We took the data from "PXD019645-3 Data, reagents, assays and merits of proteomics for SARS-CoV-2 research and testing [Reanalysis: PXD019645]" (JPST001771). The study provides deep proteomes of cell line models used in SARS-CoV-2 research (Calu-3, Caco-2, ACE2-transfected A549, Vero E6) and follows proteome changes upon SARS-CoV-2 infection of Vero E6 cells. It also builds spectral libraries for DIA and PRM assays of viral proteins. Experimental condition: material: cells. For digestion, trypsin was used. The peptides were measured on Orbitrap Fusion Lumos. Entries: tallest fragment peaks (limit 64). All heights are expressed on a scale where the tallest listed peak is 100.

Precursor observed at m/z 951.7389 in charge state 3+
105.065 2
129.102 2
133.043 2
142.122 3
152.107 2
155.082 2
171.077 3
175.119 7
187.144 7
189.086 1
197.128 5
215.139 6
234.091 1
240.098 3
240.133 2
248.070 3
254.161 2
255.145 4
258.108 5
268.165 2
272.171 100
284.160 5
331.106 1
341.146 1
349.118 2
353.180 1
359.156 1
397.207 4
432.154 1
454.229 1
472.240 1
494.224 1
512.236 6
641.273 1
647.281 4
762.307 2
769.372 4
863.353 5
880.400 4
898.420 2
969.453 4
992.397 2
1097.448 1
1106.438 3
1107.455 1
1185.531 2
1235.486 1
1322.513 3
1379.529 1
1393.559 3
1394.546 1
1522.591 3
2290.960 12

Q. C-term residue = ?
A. Arginine, symbol R.

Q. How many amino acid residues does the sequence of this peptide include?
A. It contains 25 residues.

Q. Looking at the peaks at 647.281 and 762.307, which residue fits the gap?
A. Taking the difference yields 115.026, in agreement with aspartate (D), residue mass 115.027.

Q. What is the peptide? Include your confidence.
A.
* LTSC(cam)TPGLEDEKEASENETDMEDPR: near certain

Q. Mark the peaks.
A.
y1	175.12
y2	272.17
y5	647.28
y6	762.31
y7	863.35
y8	992.40
y9	1106.44
y10	1235.49
y11	1322.51
y12	1393.56
y13	1522.59
y19++	1097.45
y20	2290.96
b2	215.14
y2-H2O	254.16
y2-NH3	255.15
b2-H2O	197.13
b3-H2O	284.16
a2	187.14
PG internal	155.08
TS-H2O internal	171.08
TS internal	189.09
SC(cam) internal	248.07
PGL internal	268.17
TSC(cam)-H2O internal	331.11
TSC(cam) internal	349.12
PGLE internal	397.21
PGLED internal	512.24
PGLEDE internal	641.27
C(cam) immonium	133.04